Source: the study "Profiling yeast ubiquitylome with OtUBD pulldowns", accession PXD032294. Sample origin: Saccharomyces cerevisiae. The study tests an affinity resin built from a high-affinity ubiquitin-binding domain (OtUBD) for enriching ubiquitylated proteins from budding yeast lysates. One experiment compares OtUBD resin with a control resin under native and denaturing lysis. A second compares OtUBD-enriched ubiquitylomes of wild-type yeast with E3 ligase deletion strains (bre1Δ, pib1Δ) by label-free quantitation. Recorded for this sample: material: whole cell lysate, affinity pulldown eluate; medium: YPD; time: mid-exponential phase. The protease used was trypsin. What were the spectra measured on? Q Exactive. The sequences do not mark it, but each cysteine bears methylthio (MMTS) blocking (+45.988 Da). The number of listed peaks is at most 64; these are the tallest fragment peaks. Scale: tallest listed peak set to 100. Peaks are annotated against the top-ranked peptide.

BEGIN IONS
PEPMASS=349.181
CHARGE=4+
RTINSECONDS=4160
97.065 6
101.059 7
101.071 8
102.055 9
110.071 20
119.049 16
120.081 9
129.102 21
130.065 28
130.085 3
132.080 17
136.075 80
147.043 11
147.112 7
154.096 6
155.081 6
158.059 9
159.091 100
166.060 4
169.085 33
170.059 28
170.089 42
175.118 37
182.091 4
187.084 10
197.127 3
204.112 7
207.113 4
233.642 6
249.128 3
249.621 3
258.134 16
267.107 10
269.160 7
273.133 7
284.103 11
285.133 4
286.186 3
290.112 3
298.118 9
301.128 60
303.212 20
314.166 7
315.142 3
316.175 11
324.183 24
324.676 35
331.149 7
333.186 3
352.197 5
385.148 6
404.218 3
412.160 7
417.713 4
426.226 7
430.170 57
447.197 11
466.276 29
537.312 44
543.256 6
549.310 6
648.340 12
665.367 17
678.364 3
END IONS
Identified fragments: 175.12: y1 +R, 303.21: y2 +K, 466.28: y3 +Y, 233.64: y3^2, 537.31: y4 +A, 269.16: y4^2, 665.37: y5 +Q, 333.19: y5^2, 426.23: y6^2 +W, 301.13: b2 +YH, 430.17: b3 +E, 543.26: b4 +I, 286.19: y2-NH3, 648.34: y5-NH3, 324.68: y5-NH3^2, 417.71: y6-NH3^2, 412.16: b3-H2O, 273.13: a2, 267.11: int(HE), 315.14: int(WQ), 101.07: Imm-Q, 102.06: Imm-E, 110.07: Imm-H, 136.08: Imm-Y, 159.09: Imm-W
Matches:
  YHEIWQAYKR [99%]
Elemental formula: C66H92N18O16
Calculated monoisotopic mass: 1392.6939 Da
Explained intensity: 59%
Cleavages seen: 8 of 9
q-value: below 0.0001
Measured neutral mass: 1392.695 Da